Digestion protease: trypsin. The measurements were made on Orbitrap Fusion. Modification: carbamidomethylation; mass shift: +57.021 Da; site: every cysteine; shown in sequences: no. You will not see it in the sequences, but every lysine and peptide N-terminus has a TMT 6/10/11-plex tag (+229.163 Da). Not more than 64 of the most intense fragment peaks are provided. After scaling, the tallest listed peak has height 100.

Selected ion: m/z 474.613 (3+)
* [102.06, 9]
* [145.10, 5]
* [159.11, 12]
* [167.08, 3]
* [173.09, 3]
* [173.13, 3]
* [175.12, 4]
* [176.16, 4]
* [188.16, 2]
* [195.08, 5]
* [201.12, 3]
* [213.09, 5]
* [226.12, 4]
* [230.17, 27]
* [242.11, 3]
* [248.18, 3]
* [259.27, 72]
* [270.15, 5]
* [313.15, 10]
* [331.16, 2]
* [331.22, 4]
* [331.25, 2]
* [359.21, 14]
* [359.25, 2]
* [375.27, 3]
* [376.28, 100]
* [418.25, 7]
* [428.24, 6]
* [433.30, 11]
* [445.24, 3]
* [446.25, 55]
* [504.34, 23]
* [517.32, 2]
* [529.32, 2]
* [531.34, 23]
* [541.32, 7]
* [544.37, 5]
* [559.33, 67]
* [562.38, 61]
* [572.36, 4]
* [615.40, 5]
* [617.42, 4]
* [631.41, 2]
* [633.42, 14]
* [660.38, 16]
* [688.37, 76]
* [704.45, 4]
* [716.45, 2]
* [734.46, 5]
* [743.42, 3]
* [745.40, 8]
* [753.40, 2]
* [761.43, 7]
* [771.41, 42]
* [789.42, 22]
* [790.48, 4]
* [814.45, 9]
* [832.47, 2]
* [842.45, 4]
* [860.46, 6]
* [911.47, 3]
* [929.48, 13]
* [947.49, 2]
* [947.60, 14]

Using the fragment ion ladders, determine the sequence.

The 3+ precursor ion, m/z 474.613, has neutral mass 1420.817 Da.

y ladder from the C-terminus, baseline water + proton = 19.018:
y1 376.28: +357.26 = K(+229.16)
y3 562.38: +186.10 = tentatively S + V, order unknown
y4 633.42: +71.04 = A
y5 734.46: +101.04 = T
From the last y ion up to MH+: 687.36 = a gap, not read here

For the b series, read from the N-terminus and start from a proton (1.007):
b1 359.21: +358.20 = E with the terminal +229.16
b2 446.25: +87.04 = S
b3 559.33: +113.08 = L/I
b4 688.37: +129.04 = E
b5 789.42: +101.05 = T
b6 860.46: +71.04 = A
b7 947.49: +87.03 = S
Gap from the last b ion to MH+ - H2O: 456.32 = tentatively K(+229.16) + V, order unknown

From b 947.49, y 376.28 and the neutral mass: 99.06 = V

So the match is ESLETASVK, and its mass works out to 1420.818 Da. These steps cannot tell L from I.

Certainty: secure
Peak annotations:
102.06: immonium E
145.10: TA-CO internal
173.09: TA internal
173.13: SL-CO internal
201.12: SL internal
230.17: whole tag
331.22: a1
359.21: b1
359.25: y1-NH3
376.28: y1
418.25: a2
428.24: b2-H2O
446.25: b2
531.34: a3
541.32: b3-H2O
544.37: y3-H2O
559.33: b3
562.38: y3
615.40: y4-H2O
633.42: y4
660.38: a4
688.37: b4
716.45: y5-H2O
734.46: y5
761.43: a5
771.41: b5-H2O
789.42: b5
832.47: a6
842.45: b6-H2O
860.46: b6
929.48: b7-H2O
947.49: b7